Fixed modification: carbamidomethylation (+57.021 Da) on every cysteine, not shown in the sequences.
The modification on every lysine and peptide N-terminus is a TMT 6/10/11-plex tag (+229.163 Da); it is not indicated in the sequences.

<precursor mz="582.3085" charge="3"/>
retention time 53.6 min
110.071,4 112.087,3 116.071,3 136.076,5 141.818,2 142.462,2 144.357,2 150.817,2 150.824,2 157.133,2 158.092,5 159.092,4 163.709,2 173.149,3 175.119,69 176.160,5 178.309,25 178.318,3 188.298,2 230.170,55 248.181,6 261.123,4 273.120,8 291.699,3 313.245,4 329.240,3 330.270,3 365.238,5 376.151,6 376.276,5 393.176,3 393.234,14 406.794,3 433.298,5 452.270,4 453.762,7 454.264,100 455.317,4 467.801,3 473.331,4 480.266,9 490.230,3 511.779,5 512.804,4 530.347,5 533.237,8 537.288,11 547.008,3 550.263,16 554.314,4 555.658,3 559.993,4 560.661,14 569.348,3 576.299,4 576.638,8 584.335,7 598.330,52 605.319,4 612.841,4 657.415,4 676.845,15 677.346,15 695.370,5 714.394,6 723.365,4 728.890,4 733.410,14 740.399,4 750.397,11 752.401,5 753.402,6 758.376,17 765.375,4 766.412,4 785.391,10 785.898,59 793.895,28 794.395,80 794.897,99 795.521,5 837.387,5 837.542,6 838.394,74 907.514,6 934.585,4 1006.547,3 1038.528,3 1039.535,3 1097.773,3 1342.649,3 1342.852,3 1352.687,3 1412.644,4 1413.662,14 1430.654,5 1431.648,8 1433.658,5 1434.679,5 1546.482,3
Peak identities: 175.119 = y1, 550.263 = y4, 907.514 = y5, 454.264 = y5^2, 511.779 = y6^2, 1352.687 = y9, 676.845 = y9^2, 393.234 = b1, 480.266 = b2, 537.288 = b3, 723.365 = b4, 838.394 = b5, 598.330 = b6^2, 785.898 = b9^2, 158.092 = y1-17, 273.120 = y2-17, 533.237 = y4-17, 365.238 = a1, 452.270 = a2, 695.370 = a4, 576.299 = p-18^3, 576.638 = p-17^3, 261.123 = internal PY, 376.151 = internal PYD, 455.317 = internal KP, 733.410 = internal DKPY, 112.087 = immonium R-17, 136.076 = immonium Y, 159.092 = immonium W, 230.170 = whole tag, 677.346 = y9^2+i
Proposed peptide: YSGWDKPYDR
Conf.: 99%
PTMs: only the fixed ones | Formula: C75[13C]8H119N17[15N]2O22 | Intensity explained: 53% | Precursor neutral mass: 1743.904 Da

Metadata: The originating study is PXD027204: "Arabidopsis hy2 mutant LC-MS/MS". organism=Arabidopsis thaliana. The digesting enzyme was trypsin. Data were collected with HCD fragmentation on Orbitrap Fusion Lumos.